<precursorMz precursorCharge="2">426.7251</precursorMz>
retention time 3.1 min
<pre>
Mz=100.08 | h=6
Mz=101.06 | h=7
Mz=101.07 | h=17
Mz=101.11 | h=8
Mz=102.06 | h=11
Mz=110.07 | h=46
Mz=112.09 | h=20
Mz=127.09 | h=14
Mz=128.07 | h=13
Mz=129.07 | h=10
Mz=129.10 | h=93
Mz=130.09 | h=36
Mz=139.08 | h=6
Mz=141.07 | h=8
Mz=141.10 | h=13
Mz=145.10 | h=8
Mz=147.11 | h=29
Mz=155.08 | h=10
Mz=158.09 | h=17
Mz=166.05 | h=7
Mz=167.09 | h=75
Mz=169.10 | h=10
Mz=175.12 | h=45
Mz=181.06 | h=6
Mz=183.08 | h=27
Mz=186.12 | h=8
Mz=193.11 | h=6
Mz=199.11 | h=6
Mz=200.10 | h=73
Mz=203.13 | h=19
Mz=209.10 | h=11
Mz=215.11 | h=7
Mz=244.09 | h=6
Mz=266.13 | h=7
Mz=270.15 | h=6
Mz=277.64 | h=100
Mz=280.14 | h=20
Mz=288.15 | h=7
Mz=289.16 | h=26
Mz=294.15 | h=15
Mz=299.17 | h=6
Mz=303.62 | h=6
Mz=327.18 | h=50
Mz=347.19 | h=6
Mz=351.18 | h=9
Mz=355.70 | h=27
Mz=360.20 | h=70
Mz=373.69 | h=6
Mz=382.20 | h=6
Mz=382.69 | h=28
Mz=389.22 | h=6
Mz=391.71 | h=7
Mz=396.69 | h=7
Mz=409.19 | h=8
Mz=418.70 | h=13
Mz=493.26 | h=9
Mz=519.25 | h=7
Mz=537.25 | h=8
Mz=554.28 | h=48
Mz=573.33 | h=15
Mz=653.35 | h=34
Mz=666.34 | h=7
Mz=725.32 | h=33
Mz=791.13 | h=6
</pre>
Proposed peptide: AQVH(+57.02)AGGR (highly likely, 90%)
Mass error: -0.6 ppm; Matched intensity: 51%; Bond coverage: 5 of 7; Measured neutral mass: 851.436 Da
Matched peaks: 101.07 = immonium Q | 110.07 = immonium H | 112.09 = immonium R-NH3 | 129.07 = int AG | 158.09 = y1-NH3 | 175.12 = y1 | 183.08 = b2-NH3 | 200.10 = b2 | 215.11 = y2-NH3 | 266.13 = int H(+57.02)A | 277.64 = y5 2+ | 289.16 = y3 | 294.15 = int VH(+57.02) | 299.17 = b3 | 327.18 = y6 2+ | 360.20 = y4 | 382.69 = y7-NH3 2+ | 537.25 = y5-NH3 | 554.28 = y5 | 653.35 = y6

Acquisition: Proteins were subjected to digestion with trypsin. These are HCD spectra acquired on Q Exactive HF.